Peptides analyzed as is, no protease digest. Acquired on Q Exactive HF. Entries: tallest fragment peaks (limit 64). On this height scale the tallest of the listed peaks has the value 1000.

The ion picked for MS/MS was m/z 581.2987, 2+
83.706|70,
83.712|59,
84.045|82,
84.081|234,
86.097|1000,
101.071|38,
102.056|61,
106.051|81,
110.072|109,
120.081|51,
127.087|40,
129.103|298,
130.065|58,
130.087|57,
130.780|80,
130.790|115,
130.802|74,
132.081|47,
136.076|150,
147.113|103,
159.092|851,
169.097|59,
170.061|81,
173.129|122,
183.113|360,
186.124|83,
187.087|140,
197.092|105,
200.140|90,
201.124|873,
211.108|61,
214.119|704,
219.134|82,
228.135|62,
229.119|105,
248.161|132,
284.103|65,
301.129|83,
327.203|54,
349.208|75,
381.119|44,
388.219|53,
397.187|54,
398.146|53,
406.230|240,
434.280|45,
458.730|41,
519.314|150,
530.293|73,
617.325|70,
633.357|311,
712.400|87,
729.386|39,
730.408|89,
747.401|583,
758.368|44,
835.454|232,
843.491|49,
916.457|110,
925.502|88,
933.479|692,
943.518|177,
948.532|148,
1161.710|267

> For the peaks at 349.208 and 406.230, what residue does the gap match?
The gap amounts to 57.022; the matching residue is glycine (G) at residue mass 57.021.

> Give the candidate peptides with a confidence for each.
EVWNNLGTTK
How sure: very high

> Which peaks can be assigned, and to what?
y1: 147.113
y2: 248.161
y3: 349.208
y4: 406.230
y5: 519.314
y6: 633.357
y7: 747.401
y8: 933.479
b2: 229.119
y1-H2O: 129.103
y1-NH3: 130.087
y4-H2O: 388.219
y7-H2O: 729.386
y8-NH3: 916.457
y8-NH3^2+: 458.730
b2-H2O: 211.108
b3-H2O: 397.187
a1: 102.056
a2: 201.124
internal-NL-CO: 200.140
internal-NL: 228.135
internal-WN: 301.129
imm(E-H2O): 84.045
imm(K-NH3): 84.081
imm(L/I): 86.097
imm(W): 159.092